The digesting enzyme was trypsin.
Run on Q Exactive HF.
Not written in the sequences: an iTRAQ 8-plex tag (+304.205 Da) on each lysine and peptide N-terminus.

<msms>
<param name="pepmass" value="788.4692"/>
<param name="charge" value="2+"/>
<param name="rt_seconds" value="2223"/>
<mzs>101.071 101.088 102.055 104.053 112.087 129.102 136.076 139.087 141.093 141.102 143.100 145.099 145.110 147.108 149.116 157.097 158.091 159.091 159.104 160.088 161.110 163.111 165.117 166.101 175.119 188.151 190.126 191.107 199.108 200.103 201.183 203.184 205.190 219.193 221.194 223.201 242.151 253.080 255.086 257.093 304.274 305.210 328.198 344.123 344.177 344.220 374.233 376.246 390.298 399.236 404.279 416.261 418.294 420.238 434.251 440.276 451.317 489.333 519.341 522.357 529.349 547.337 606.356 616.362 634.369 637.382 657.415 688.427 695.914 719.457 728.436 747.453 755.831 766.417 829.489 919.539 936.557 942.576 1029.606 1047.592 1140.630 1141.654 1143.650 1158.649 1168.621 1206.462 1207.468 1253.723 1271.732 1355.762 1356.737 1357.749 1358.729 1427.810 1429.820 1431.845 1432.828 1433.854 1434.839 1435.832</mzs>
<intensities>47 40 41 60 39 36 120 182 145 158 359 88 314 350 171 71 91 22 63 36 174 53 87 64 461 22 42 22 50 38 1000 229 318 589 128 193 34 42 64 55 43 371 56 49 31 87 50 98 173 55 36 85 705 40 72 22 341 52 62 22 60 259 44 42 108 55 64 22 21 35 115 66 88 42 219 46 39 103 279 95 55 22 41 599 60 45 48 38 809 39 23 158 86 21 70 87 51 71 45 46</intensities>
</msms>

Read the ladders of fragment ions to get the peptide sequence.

The precursor ion at m/z 788.4692 carries charge 2+, so its neutral mass is 1574.924 Da.

y series read C-terminus first; origin at water plus a proton (19.018):
y1 175.119: +156.101 = R
y 416.261: +241.142 = a gap that could be L/I + Q
y 529.349: +113.088 = L/I
y 657.415: +128.066 = Q
y 728.436: +71.021 = A
y 829.489: +101.053 = T
y 942.576: +113.087 = L/I
y 1029.606: +87.030 = S
y 1158.649: +129.043 = E
What is left from the last y ion to MH+: 417.28 = L/I with the terminal +304.21

b ladder from the N-terminus, baseline proton = 1.007:
b1 418.294: +417.287 = L/I with the terminal +304.21
b2 547.337: +129.043 = E
b3 634.369: +87.032 = S
b4 747.453: +113.084 = L/I
b6 919.539: +172.086 = a gap that could be A + T
b7 1047.592: +128.053 = Q

What the steps support is LESLTAQL[241.142 Da]R; they leave the rest open. Read L as L or I.

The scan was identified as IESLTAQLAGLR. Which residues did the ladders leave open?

- AGL: calculated 241.143, observed 241.142
Whole peptide: calculated 1574.930 Da, measured 1574.924.

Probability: 99%
Marked peaks: 175.119 y1, 416.261 y4, 529.349 y5, 657.415 y6, 728.436 y7, 829.489 y8, 942.576 y9, 1029.606 y10, 1158.649 y11, 418.294 b1, 547.337 b2, 634.369 b3, 747.453 b4, 919.539 b6, 1047.592 b7, 158.091 y1-NH3, 328.198 y3-NH3, 399.236 y4-NH3, 1140.630 y11-H2O, 616.362 b3-H2O, 1143.650 b8-NH3, 1271.732 b10-NH3, 390.298 a1, 519.341 a2, 719.457 a4, 242.151 int(LAG), 101.071 Imm-Q, 102.055 Imm-E, 112.087 Imm-R-NH3, 305.210 whole tag